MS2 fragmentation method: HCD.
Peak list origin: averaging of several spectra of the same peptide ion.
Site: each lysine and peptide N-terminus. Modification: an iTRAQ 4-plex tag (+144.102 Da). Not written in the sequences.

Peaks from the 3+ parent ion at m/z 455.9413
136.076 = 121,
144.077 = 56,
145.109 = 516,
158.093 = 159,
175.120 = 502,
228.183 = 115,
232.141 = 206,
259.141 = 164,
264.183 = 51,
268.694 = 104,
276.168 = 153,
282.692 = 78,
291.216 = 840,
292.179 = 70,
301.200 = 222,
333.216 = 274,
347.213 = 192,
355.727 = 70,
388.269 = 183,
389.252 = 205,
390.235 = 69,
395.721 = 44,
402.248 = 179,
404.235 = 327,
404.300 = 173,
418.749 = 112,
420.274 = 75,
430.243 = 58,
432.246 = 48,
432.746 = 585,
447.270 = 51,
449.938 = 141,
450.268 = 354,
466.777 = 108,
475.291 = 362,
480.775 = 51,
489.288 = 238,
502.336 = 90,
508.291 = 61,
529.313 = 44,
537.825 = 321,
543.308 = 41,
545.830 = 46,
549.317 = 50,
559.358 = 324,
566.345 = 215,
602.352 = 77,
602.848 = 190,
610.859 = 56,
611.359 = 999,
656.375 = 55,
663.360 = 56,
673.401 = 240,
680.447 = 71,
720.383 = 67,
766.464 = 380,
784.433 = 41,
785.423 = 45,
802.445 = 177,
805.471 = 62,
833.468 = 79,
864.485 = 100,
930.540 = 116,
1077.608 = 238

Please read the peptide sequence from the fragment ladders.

The precursor's neutral mass is 1364.802 Da, given m/z 455.9413 and charge 3+.

From the C-terminus, the y series, with water plus one proton (19.018) as its origin:
y1 175.120: +156.102 = R
y2 276.168: +101.048 = T
y3 389.252: +113.084 = L/I
y4 502.336: +113.084 = L/I
y5 559.358: +57.022 = G
y6 673.401: +114.043 = N
y7 802.445: +129.044 = E
Gap between the last y ion and the whole peptide (MH+): 563.36 = a gap (could be F + K(+144.10), after taking off the terminal +144.10, in either order)

b series, N-terminal residue first, counted from a proton (1.007):
b1 292.179: +291.172 = F with the terminal +144.10
b(n) 864.485: +572.306 = an unread stretch

The complement of y 802.445 lies 272.19 from b 292.179: K(+144.10)

It matches FKENGLITR, which is 1364.802 Da by calculation. The mass differences alone cannot distinguish L from I.

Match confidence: firm
Peaks accounted for: 145.109 = cleaved tag | 158.093 = y1-NH3 | 175.120 = y1 | 259.141 = y2-NH3 | 264.183 = a1 | 276.168 = y2 | 282.692 = b2²⁺ | 292.179 = b1 | 347.213 = b3²⁺ | 389.252 = y3 | 395.721 = b4-NH3²⁺ | 402.248 = int. KE | 404.235 = b4²⁺ | 432.746 = b5²⁺ | 449.938 = prec-H2O³⁺ | 450.268 = prec-NH3³⁺ | 480.775 = b6-NH3²⁺ | 489.288 = b6²⁺ | 502.336 = y4 | 529.313 = y8-NH3²⁺ | 537.825 = y8²⁺ | 545.830 = b7²⁺ | 559.358 = y5 | 656.375 = y6-NH3 | 673.401 = y6 | 784.433 = y7-H2O | 785.423 = y7-NH3 | 802.445 = y7 | 864.485 = b5